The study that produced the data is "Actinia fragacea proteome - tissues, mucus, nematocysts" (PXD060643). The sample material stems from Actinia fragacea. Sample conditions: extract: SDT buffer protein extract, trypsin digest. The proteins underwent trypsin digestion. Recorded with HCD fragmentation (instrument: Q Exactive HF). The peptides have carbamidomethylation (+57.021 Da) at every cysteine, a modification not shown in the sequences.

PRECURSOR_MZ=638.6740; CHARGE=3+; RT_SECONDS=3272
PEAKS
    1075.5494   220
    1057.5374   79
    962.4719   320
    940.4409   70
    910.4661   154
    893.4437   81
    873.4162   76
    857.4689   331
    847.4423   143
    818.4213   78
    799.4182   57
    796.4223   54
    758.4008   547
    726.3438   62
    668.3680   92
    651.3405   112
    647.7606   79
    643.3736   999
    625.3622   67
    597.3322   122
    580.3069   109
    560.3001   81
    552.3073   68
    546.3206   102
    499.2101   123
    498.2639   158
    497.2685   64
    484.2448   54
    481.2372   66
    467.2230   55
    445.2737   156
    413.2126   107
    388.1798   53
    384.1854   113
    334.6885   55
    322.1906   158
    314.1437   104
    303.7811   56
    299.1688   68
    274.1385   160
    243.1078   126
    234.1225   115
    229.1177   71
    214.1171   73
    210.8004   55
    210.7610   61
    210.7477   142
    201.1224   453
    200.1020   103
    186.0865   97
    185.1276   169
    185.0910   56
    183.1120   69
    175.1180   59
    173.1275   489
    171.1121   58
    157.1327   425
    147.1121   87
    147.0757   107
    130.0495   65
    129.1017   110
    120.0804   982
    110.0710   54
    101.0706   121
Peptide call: AIANQVAQNFVDPTGQIK, 0.99
Mods: none | Formula: C84H136N24O27 | Theoretical neutral mass: 1913.0007 Da | Precursor mass error: -0.3 ppm | Bond coverage: 12 of 17 | Protein: Vinculin (LOC116293823, A0A6P8HPZ5) | Location: 479-496
Assignments:
101.07  imm(Q)
120.08  imm(F)
129.10  y1-H2O
147.11  y1
157.13  a2
171.11  int(VA)
185.13  b2
186.09  int(AN)
200.10  int(AQ)
243.11  int(NQ)
299.17  int(IAN)
314.14  int(ANQ)
322.19  y6++
384.19  int(PTGQ)
413.21  int(ANQV)
445.27  y4
481.24  b5-NH3
497.27  int(PTGQI)
498.26  b5
546.32  y5
580.31  b6-NH3
597.33  b6
625.36  y6-H2O
643.37  y6
651.34  b7-NH3
668.37  b7
758.40  y7
796.42  b8
857.47  y8
893.44  b9-NH3
910.47  b9
1057.54  b10